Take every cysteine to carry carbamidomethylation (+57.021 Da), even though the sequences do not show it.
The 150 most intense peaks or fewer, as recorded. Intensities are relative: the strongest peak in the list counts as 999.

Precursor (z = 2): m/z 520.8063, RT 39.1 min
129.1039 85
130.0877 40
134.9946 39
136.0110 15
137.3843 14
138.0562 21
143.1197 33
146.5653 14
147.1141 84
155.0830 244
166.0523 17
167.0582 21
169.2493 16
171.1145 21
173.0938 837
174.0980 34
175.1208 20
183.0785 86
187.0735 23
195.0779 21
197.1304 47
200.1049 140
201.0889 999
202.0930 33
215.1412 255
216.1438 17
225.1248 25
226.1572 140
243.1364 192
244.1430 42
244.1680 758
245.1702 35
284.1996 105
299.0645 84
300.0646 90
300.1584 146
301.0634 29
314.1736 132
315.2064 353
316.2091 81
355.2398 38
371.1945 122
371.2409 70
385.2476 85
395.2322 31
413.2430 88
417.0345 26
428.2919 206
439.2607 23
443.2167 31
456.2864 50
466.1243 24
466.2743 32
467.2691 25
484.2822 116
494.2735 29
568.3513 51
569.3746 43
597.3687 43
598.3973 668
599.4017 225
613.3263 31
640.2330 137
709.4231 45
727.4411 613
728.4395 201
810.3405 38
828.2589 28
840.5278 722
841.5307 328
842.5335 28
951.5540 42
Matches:
1. AQ(deam)LEGIIAPK	99%
Molecular formula: C47H81N11O15 | Precursor mass error: +6.4 ppm | Source protein: Axonemal dynein light intermediate polypeptide 1 (DNALI1, O14645) | Organism: Homo sapiens | Observed mass: 1039.598 Da | Order not shown by the fragments: A1-Q2, G5-I6
Assigned peaks: {"129.1039": "y1-H2O", "130.0877": "y1-NH3", "143.1197": "int GI-CO", "147.1141": "y1", "171.1145": "int GI", "173.0938": "a2", "174.0980": "a2 iso1", "183.0785": "b2-H2O", "187.0735": "int EG", "201.0889": "b2", "202.0930": "b2 iso1", "215.1412": "int Q(deam)L-CO", "216.1438": "int Q(deam)L-CO iso1", "226.1572": "y2-H2O", "243.1364": "int Q(deam)L", "244.1680": "y2", "245.1702": "y2 iso1", "284.1996": "int GII", "300.1584": "int LEG", "314.1736": "b3", "315.2064": "y3", "316.2091": "y3 iso1", "355.2398": "int GIIA", "413.2430": "int LEGI", "428.2919": "y4", "443.2167": "b4", "598.3973": "y6", "599.4017": "y6 iso1", "613.3263": "b6", "727.4411": "y7", "728.4395": "y7 iso1", "840.5278": "y8", "841.5307": "y8 iso1", "842.5335": "y8 iso2", "951.5540": "y9-H2O"}

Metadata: Source organism: Homo sapiens. For digestion, trypsin was used. Method used for fragmentation: HCD.